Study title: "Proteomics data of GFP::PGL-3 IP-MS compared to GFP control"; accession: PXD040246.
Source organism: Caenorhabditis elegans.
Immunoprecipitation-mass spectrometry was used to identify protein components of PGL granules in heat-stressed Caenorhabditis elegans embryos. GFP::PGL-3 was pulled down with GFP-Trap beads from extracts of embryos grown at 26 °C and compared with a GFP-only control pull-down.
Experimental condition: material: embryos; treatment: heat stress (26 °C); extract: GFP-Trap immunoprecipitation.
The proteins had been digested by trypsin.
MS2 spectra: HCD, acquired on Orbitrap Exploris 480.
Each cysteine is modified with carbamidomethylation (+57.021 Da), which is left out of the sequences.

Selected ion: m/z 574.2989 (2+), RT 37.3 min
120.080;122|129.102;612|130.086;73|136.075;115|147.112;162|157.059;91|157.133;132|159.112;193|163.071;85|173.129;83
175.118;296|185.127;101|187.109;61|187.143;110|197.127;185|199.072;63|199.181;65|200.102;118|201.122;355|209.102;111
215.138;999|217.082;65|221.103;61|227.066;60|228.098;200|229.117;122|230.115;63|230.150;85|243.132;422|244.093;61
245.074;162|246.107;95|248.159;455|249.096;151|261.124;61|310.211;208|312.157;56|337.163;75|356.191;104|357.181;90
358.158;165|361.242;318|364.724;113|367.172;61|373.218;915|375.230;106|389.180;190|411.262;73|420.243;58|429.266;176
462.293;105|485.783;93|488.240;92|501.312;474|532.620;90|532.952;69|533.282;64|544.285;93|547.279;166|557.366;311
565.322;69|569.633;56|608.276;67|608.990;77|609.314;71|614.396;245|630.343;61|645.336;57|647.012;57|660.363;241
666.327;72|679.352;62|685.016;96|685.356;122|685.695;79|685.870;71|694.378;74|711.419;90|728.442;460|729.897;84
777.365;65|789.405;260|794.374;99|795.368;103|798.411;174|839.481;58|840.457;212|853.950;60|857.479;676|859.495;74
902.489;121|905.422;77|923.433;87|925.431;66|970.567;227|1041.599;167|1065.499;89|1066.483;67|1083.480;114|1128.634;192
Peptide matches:
  SSALELGDLSR, highly likely, 90%
PTMs: none | Elemental formula: C47H82N14O19 | Monoisotopic mass: 1146.5881 Da | Mass error: -4.2 ppm | Intensity explained: 10% | Bond coverage: 6 of 10 | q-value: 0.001 | Protein match: Smad protein daf-8 (daf-8, Q21733) | Species: Caenorhabditis elegans
Marked peaks:
mz,ion
175.118,y1
375.230,y3
547.279,y5
660.363,y6
789.405,y7
902.489,y8
246.107,b3
157.059,b2-18
228.098,b3-18